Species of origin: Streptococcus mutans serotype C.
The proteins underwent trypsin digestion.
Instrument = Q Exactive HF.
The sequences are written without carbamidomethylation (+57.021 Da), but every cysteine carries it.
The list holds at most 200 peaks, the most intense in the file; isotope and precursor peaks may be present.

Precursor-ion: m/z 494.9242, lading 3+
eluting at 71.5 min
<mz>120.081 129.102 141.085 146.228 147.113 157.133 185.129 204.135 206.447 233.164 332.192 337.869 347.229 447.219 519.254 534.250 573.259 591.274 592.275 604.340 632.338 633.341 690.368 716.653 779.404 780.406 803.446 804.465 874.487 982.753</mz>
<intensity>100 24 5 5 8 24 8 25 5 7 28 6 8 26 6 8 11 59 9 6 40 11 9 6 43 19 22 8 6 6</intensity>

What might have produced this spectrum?
1) KGEIFGFLGSN(deam)GAGK: confident

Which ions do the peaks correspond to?
120.081 = Imm-F | 129.102 = y1-H2O | 147.113 = y1 | 204.135 = y2 | 332.192 = y4 | 447.219 = y5 | 519.254 = y11-H2O++ | 534.250 = y6 | 573.259 = y7-H2O | 591.274 = y7 | 592.275 = y7 13C | 604.340 = a6 | 632.338 = b6 | 633.341 = b6 13C | 779.404 = b7 | 780.406 = b7 13C | 874.487 = b8-H2O